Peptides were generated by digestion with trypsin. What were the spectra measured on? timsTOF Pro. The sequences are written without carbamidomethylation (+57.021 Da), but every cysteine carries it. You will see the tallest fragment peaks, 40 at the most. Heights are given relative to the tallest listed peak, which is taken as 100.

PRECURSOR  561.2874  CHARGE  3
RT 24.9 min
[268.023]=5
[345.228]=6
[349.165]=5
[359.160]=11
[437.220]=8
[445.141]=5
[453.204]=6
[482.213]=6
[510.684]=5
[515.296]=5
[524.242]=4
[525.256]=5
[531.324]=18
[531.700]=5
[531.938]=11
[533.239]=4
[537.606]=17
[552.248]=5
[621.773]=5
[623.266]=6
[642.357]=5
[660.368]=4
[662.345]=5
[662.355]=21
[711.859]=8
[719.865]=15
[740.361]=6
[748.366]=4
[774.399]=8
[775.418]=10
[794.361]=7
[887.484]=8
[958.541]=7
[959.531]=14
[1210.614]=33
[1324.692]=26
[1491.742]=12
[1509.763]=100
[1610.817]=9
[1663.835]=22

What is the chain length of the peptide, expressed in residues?
16 residues in total.

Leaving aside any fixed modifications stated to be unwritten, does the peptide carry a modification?
Yes, the following: deamidation on N6.

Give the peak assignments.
{"y14": 1509.763, "y11": 1210.614, "y12^2+": 662.355, "y5": 531.324, "y15^3+": 537.606, "y13^2+": 719.865, "y14-H2O": 1491.742, "b4": 359.160, "y15": 1610.817, "y8": 887.484, "y7": 774.399, "y9": 958.541, "y3": 345.228, "y6-H2O": 642.357, "y6": 660.368}

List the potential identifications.
ATADLN(deam)HALNESVAVR 0.95